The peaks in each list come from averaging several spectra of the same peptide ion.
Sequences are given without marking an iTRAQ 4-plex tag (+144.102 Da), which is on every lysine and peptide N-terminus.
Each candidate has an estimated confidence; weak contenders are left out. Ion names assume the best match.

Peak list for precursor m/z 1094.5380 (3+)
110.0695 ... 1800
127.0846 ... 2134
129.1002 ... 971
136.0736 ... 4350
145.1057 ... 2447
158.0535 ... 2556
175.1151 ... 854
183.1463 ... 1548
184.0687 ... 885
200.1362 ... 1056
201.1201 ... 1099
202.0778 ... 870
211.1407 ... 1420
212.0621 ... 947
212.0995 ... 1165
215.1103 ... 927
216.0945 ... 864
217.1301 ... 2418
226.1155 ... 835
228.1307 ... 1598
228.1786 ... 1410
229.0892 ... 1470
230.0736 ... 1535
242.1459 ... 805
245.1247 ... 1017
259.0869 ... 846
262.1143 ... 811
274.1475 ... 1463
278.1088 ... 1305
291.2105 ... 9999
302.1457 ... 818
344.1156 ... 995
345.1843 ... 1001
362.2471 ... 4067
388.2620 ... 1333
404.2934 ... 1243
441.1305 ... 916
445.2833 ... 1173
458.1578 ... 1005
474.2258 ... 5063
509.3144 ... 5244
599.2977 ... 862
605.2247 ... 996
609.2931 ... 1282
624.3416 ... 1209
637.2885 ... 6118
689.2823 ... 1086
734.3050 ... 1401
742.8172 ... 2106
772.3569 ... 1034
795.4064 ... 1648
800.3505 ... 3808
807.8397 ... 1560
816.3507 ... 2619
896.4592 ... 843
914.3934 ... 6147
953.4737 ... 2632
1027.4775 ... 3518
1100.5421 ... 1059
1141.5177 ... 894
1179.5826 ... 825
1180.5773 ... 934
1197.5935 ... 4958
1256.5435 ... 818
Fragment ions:
y1: 291.21
y2: 362.25
y3: 509.31
y4: 624.34
y6: 795.41
y7: 896.46
y8: 953.47
y9: 1100.54
y10: 1197.59
y10++: 599.30
b1: 274.15
b2: 345.18
b3: 474.23
b4: 637.29
b5: 800.35
b6: 914.39
b7: 1027.48
b8: 1141.52
b9: 1256.54
y10-H2O: 1179.58
y10-NH3: 1180.58
a4: 609.29
a5: 772.36
int IP-CO: 183.15
int NI-CO: 200.14
int ND-CO: 202.08
int IP: 211.14
int GTG: 216.09
int PF-CO: 217.13
int NI: 228.13
int NN: 229.09
int ND: 230.07
int AIG: 242.15
int PF: 245.12
int NF: 262.11
int YN: 278.11
int PFG: 302.15
int NDN: 344.12
int NDNN: 458.16
immonium Y: 136.07
cleaved tag: 145.11
Shortlist:
1. EAEYYNINDNNFAIGVIPFGTGNDFAK, probability 0.99
Calculated mass: 3280.5920 Da
Share of listed intensity explained: 75%
Bonds covered: 18 of 26
Order taken from the database: N10-I17, G22-N23

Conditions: Material from Plasmodium falciparum was analysed. The experiment used HCD for fragmentation.